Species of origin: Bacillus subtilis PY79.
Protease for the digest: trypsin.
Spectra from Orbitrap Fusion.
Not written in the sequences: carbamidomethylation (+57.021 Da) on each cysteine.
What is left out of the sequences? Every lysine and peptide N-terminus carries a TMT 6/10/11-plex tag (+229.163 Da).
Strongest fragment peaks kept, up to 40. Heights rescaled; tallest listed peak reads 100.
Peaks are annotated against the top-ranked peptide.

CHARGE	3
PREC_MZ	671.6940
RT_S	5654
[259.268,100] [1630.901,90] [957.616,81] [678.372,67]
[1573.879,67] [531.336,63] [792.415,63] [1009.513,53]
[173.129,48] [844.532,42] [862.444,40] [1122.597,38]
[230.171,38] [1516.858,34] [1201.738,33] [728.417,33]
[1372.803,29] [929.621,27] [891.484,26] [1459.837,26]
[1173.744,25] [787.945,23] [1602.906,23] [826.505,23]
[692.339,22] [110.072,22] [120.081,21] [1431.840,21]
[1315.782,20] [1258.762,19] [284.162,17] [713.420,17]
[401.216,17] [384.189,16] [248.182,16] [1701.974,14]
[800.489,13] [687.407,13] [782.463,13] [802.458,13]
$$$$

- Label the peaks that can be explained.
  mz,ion
401.22,y3 +PER
692.34,y5 +YQ
862.44,y7 +GL
1009.51,y8 +F
1122.60,y9 +L
531.34,b3 +STL
678.37,b4 +M(ox)
792.42,b5 +N
891.48,b6 +V
384.19,y3-NH3
728.42,b5-CH4SO
120.08,Imm-F
230.17,cleaved tag

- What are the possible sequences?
  STLM(ox)NVLFGLYQPER
Confidence in the match: 99%

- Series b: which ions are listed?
  b3, b4, b5 and b6.

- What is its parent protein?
  Guanosine import ATP-binding protein NupO (nupO, O05253), residues 44 to 58.

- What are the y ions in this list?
  y3, y5, y7, y8 and y9.

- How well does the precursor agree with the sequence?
  theoretical_mz=671.6941; error=-0.1 ppm.